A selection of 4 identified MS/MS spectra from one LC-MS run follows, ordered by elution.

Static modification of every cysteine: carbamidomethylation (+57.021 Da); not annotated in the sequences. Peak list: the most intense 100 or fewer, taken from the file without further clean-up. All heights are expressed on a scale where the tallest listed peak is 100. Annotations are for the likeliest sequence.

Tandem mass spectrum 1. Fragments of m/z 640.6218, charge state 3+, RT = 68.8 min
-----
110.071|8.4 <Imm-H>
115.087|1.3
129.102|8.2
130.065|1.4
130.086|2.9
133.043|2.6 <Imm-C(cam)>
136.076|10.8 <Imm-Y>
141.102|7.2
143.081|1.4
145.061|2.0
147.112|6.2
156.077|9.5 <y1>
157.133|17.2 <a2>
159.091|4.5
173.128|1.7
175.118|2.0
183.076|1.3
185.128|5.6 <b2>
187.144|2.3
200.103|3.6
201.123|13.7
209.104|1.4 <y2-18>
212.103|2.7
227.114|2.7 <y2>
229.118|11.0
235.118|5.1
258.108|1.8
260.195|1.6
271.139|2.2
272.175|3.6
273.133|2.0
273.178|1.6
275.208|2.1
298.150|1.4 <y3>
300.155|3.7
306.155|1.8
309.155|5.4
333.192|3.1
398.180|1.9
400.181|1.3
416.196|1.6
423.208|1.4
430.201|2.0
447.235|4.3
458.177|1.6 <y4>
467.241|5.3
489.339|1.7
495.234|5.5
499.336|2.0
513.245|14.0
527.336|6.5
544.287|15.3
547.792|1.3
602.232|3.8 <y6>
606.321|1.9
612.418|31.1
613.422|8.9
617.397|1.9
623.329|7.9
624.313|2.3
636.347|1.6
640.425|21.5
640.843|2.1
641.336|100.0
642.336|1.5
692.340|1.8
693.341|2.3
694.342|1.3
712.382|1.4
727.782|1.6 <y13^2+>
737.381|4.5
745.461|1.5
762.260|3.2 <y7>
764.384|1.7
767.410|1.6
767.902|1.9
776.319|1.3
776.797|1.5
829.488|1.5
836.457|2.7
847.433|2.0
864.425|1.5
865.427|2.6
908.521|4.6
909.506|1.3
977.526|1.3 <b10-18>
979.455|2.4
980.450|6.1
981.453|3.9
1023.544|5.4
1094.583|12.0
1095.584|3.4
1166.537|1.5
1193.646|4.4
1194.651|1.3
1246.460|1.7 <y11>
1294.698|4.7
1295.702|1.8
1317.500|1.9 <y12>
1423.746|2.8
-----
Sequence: AIIAPHAGYTYCGSCAAH (0.99)

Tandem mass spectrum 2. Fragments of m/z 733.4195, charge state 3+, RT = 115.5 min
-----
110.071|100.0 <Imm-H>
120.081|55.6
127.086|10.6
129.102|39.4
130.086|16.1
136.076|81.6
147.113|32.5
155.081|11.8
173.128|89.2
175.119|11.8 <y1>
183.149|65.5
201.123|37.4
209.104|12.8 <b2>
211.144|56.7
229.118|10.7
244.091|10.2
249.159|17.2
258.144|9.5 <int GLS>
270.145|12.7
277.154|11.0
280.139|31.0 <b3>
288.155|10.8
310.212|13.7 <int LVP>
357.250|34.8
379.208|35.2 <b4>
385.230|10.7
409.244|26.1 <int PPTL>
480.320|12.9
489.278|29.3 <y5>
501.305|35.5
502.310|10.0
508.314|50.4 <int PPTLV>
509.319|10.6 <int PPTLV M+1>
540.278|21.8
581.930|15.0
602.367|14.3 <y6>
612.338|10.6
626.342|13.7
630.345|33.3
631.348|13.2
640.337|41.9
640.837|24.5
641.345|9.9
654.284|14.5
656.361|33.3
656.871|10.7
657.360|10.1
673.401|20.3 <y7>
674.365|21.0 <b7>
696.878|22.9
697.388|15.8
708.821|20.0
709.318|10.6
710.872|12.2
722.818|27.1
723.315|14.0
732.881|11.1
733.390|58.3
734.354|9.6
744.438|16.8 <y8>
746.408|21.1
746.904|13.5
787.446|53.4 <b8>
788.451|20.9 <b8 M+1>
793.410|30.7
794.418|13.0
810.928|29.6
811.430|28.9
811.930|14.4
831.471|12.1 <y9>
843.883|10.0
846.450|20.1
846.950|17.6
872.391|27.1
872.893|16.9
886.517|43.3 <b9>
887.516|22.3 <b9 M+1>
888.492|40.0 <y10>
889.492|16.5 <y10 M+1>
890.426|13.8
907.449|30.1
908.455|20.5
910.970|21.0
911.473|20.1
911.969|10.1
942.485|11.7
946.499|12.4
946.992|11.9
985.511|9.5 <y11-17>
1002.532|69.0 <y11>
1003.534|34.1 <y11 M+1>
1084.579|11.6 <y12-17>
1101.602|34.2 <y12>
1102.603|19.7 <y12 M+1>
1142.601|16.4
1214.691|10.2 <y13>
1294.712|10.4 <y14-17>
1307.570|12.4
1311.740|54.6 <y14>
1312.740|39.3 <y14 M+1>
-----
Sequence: AHAVPPTLVPLVNGSAALGLSGR isolated at M+1 (0.99)

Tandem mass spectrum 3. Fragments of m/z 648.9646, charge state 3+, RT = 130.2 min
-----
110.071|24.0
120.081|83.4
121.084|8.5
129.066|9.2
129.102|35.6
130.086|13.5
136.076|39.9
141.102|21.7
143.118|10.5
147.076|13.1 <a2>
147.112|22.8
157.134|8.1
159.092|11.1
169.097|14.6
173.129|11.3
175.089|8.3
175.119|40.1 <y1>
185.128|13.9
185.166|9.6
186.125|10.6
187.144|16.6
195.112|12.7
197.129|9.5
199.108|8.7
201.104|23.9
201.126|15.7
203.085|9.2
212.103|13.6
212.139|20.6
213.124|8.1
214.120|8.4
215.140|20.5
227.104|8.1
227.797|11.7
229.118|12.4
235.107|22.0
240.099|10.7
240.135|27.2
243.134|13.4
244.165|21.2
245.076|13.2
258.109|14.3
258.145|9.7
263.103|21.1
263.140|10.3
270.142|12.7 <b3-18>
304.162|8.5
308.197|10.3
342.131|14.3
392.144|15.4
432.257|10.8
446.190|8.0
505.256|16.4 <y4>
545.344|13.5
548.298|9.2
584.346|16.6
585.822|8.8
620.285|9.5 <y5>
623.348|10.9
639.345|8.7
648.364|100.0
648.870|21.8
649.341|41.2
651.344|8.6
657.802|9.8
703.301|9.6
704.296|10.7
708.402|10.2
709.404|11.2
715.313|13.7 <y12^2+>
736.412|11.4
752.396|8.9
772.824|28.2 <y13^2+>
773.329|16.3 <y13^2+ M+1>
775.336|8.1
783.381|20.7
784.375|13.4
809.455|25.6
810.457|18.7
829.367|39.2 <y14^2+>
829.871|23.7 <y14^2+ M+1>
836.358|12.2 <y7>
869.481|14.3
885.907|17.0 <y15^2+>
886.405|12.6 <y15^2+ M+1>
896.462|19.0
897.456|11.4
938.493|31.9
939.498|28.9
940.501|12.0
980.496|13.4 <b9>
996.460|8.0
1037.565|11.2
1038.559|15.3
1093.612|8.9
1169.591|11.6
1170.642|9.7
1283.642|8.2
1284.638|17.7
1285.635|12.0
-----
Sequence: SSLLDDLLTESEDMAQR and a sodium ion in place of a proton (+21.982 Da), position not fixed by the fragments (0.90)

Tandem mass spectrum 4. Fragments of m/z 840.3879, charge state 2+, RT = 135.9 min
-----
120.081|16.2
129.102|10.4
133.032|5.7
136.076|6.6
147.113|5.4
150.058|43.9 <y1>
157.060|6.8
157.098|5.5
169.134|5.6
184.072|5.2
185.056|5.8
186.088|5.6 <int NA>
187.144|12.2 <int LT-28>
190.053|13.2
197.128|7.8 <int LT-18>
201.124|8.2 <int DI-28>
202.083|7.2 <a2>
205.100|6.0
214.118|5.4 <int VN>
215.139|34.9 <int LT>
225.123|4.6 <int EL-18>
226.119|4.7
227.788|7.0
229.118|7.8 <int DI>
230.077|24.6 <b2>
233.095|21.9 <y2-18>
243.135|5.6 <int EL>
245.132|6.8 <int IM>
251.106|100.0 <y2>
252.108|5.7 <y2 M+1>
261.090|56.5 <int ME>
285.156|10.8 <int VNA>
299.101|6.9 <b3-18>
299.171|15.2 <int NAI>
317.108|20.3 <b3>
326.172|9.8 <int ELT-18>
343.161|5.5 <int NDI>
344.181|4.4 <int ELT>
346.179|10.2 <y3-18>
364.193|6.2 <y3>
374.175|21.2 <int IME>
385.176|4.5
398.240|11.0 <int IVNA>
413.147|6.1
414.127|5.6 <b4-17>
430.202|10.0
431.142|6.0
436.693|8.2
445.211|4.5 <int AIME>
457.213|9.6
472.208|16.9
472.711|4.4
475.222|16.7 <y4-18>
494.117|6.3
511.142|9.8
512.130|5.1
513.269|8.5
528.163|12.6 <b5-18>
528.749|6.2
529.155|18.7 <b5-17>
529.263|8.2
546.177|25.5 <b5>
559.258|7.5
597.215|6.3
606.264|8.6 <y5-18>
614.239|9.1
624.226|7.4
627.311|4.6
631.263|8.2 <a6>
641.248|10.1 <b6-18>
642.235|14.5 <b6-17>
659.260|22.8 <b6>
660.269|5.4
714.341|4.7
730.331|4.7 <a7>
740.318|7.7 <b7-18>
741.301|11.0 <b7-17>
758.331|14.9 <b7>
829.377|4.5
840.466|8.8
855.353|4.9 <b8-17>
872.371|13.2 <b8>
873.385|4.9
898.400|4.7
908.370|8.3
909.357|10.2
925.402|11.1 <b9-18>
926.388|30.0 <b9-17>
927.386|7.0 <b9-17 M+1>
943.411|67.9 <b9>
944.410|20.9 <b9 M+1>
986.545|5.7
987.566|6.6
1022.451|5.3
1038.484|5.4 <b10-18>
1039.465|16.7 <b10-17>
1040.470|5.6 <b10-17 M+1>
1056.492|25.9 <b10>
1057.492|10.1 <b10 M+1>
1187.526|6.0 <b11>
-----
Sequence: NN[+0.9840]SNDIVNAIMELTM (0.90); alternatively N[+0.9840]NSNDIVNAIMELTM (0.10)

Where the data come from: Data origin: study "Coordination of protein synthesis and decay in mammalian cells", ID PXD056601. Taxon: Mus musculus. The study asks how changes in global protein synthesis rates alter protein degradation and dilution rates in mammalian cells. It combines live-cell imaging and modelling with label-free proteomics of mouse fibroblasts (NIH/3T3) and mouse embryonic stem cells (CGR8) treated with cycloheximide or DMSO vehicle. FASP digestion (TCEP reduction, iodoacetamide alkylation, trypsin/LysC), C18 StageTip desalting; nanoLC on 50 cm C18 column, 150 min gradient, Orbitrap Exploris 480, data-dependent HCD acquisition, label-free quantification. Proteolysis: trypsin. Mass spectrometer: Orbitrap Exploris 480. Fragmentation method: HCD.